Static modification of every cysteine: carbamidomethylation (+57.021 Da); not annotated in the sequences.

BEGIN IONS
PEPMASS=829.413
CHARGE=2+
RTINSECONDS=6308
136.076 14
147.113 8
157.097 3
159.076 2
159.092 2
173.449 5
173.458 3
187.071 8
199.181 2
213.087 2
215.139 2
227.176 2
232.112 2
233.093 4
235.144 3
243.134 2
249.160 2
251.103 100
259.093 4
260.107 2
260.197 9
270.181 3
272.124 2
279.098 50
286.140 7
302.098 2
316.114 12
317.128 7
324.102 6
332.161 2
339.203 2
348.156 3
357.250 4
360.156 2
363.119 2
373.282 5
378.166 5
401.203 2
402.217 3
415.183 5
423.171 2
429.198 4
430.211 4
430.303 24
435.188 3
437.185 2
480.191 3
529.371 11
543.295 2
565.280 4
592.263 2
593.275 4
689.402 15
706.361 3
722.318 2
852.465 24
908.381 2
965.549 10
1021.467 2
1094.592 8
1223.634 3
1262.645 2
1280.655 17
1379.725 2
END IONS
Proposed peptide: DYVGEEIYCVGLLK
ID confidence: 0.99
Elemental formula: C75H116N16O24S | Monoisotopic mass: 1656.8069 Da | Share of listed intensity explained: 87% | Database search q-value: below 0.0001
Interpreted peaks: 147.11 -> y1 | 260.20 -> y2 | 373.28 -> y3 | 430.30 -> y4 | 529.37 -> y5 | 689.40 -> y6 | 852.47 -> y7 | 965.55 -> y8 | 1094.59 -> y9 | 1223.63 -> y10 | 1280.66 -> y11 | 1379.73 -> y12 | 279.10 -> b2 | 378.17 -> b3 | 435.19 -> b4 | 1262.65 -> y11-H2O | 360.16 -> b3-H2O | 251.10 -> a2 | 157.10 -> int(VG) | 159.08 -> int(GE-CO) | 187.07 -> int(GE) | 199.18 -> int(LL-CO) | 215.14 -> int(EI-CO) | 227.18 -> int(LL) | 232.11 -> int(CV-CO) | 243.13 -> int(EI) | 259.09 -> int(EE) | 260.11 -> int(CV) | 270.18 -> int(VGL) | 286.14 -> int(VGE) | 316.11 -> int(GEE) | 317.13 -> int(CVG) | 324.10 -> int(YC) | 415.18 -> int(VGEE) | 423.17 -> int(YCV) | 429.20 -> int(GEEI) | 430.21 -> int(CVGL) | 437.19 -> int(IYC) | 480.19 -> int(YCVG) | 136.08 -> immonium Y

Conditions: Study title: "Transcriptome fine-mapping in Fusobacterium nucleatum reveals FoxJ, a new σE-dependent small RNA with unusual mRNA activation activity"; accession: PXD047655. The origin of the sample is Fusobacterium nucleatum subsp. nucleatum ATCC 23726. The sample: strain: ATCC 23726; material: cells; genome: NZ_CP028109.1. Digested with trypsin. Run on Orbitrap Fusion, fragmented with HCD.